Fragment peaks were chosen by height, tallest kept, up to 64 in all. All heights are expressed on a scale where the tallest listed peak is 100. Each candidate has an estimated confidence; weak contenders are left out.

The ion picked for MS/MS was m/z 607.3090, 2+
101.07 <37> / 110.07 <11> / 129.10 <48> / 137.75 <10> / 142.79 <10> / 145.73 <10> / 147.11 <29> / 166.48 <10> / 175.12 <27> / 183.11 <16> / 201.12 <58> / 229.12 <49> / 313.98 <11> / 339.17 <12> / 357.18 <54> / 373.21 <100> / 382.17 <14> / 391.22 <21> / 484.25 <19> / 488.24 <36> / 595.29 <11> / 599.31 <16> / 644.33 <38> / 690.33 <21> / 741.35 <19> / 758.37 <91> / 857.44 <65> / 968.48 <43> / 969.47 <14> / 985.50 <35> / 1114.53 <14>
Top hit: VEQVNGVDPEK, probability 99%
Formula: C51H84N14O20 | Explained intensity: 79% | Protein match: Transcription termination factor Rho (rho, A0A1M6KCL8) | Protein positions: 104-114 | Precursor neutral mass: 1212.603 Da | Residues the ladder does not order: G6-V7, P9-E10
Fragment ions: immonium Q (101.07), y1-H2O (129.10), y1 (147.11), a2 (201.12), b2 (229.12), b3-H2O (339.17), b3 (357.18), y3 (373.21), y9-H2O++ (484.25), y4 (488.24), y6 (644.33), y7-NH3 (741.35), y7 (758.37), y8 (857.44), y9-NH3 (968.48), y9 (985.50), y10 (1114.53)

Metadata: organism=Desulfofundulus sp. TPOSR. The sample: strain: TPOSR (DSM 110707); genome: GCF_011393055.1; material: cells; treatment: lactate (20 mM) as electron donor; time: mid-exponential phase. The proteins underwent trypsin digestion. For these measurements the instrument was Orbitrap Exploris 480 and fragmentation was done by HCD.